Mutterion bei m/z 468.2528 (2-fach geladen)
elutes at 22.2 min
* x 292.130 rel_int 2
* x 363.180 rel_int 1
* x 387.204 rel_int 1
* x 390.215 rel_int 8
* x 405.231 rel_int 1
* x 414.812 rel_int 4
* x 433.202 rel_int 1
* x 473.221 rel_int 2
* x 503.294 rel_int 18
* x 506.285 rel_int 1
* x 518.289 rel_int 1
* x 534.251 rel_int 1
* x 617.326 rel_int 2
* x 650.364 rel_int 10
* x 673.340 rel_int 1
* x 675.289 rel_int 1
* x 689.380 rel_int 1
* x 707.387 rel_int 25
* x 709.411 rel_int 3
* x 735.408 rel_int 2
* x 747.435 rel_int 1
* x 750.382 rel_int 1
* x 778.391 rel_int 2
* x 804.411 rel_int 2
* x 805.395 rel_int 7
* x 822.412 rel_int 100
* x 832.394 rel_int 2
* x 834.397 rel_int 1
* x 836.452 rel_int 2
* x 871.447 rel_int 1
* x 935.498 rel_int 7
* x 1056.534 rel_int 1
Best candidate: LN[Deamidated]GFLTNR (confident, 99%)
PTMs: deamidation on N2 | Theoretical neutral mass: 934.4872 Da | Precursor error: +4.1 ppm | Observed mass: 934.491 Da | Order not shown by the fragments: T6-R8
Fragment matches:
390.215  y3
503.294  y4
650.364  y5
707.387  y6
822.412  y7
689.380  y6-H2O
804.411  y7-H2O
805.395  y7-NH3
935.498  precursor

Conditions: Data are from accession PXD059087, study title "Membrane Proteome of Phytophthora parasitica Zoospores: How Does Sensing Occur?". Taxon: Phytophthora nicotianae. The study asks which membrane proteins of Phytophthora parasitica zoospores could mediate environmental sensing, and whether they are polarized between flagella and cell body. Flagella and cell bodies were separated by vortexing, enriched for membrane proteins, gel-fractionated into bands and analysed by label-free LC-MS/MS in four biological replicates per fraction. Conditions of this sample: material: zoospore flagella membrane fraction; time: zoospore stage; medium: V8 liquid medium, then 2% water agar for 7 days, zoospores released in water; extract: membrane-enriched (Mem-PER), SDS-PAGE gel band in-gel tryptic digest. The peptides come from proteins digested with trypsin. What were the spectra measured on? timsTOF Pro.